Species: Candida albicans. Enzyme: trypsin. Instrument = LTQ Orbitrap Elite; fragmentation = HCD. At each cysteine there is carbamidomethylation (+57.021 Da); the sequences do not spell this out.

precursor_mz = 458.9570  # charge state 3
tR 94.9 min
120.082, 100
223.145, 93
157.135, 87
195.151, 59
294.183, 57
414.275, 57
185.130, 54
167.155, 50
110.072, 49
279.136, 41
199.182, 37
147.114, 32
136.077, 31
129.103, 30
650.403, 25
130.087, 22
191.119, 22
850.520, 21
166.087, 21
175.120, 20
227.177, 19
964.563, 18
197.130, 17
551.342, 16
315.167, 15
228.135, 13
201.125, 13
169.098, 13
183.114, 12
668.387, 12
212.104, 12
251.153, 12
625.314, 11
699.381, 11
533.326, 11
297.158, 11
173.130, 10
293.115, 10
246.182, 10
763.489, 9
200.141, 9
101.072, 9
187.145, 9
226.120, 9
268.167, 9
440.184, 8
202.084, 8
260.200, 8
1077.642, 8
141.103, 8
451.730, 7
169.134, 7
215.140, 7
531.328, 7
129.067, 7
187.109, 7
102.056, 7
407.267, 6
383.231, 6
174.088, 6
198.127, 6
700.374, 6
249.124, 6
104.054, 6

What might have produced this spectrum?
LAILNSIVHPAVK
Posterior probability: 0.99
Not ruled out: none

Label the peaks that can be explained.
y1	147.114
y2	246.182
y4	414.275
y6	650.403
y7	763.489
y8	850.520
y9	964.563
y10	1077.642
b2	185.130
y1-18	129.103
y1-17	130.087
a2	157.135
int PAV	268.167
int LNS-18	297.158
int LNS	315.167
immonium H	110.072

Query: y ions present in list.
y1, y2, y4, y6, y7, y8, y9 and y10.